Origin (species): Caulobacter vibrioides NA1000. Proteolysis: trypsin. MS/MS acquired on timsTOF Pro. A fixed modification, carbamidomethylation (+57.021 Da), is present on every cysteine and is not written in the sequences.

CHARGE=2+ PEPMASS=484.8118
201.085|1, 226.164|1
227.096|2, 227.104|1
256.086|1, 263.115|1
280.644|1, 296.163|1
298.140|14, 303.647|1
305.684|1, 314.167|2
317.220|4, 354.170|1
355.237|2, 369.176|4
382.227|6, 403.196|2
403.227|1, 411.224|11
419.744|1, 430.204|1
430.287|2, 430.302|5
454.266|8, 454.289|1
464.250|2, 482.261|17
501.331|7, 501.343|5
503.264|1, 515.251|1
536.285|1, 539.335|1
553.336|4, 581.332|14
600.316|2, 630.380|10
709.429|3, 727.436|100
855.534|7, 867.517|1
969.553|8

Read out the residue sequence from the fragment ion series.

Precursor m/z = 484.8118, charge = 2+, neutral mass = 967.609 Da.

Starting from water plus a proton (19.018), the y series reads from the C-terminus:
y? 317.220: +298.202 = a gap that this step does not resolve
y? 430.302: +113.082 = L/I
y? 501.343: +71.041 = A
y? 630.380: +129.037 = E
y? 727.436: +97.056 = P
y? 855.534: +128.098 = K
From the last y ion to the whole peptide (MH+): 113.08 = L/I

These steps get as far as LKPEAL<gap 298.202>, leaving the gaps open. L = Leu or Ile.

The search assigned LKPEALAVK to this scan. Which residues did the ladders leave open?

AVK accounts for the 298.202 gap (calc. 298.200).
Its calculated mass is 967.607 Da, and the precursor gives 967.609.

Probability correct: 99%
Annotated peaks: 227.104 -> int PE; 298.140 -> int PEA; 317.220 -> y3+; 355.237 -> int ALAV; 411.224 -> int PEAL; 430.302 -> y4+; 482.261 -> int PEALA; 501.343 -> y5+; 581.332 -> int PEALAV; 630.380 -> y6+; 709.429 -> y7-H2O+; 727.436 -> y7+; 855.534 -> y8+